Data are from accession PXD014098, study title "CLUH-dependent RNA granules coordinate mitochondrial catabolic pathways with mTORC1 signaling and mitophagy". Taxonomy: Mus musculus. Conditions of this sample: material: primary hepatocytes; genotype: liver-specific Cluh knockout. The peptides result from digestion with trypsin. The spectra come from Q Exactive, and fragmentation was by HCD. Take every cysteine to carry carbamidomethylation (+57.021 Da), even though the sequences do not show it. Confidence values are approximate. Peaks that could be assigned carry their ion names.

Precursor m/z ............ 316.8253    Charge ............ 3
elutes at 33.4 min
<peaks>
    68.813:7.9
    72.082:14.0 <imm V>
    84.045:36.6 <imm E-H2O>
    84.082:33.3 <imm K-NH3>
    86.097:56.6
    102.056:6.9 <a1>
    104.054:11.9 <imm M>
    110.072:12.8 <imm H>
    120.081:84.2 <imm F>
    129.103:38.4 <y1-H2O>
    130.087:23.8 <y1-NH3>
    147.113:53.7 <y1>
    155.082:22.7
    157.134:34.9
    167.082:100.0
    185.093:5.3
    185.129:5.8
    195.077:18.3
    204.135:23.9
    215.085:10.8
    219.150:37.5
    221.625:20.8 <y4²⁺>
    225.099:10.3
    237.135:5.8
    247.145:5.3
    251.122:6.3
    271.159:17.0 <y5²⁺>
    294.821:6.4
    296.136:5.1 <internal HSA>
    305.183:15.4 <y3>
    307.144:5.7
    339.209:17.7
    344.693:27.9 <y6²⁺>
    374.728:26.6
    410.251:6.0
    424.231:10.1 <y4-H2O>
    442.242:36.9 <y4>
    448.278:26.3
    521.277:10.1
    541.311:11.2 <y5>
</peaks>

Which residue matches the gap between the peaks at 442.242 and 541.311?
A residue mass of 99.068, that of valine (V), matches the observed gap of 99.069.

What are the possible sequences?
EMFVHSAK
Match probability: 99%

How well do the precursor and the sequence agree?
The error is +0.6 ppm relative to the theoretical m/z of 316.8251.

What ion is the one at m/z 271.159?
m/z 271.159 is identified as y5²⁺, representing the last 5 residues (VHSAK), charge 2+.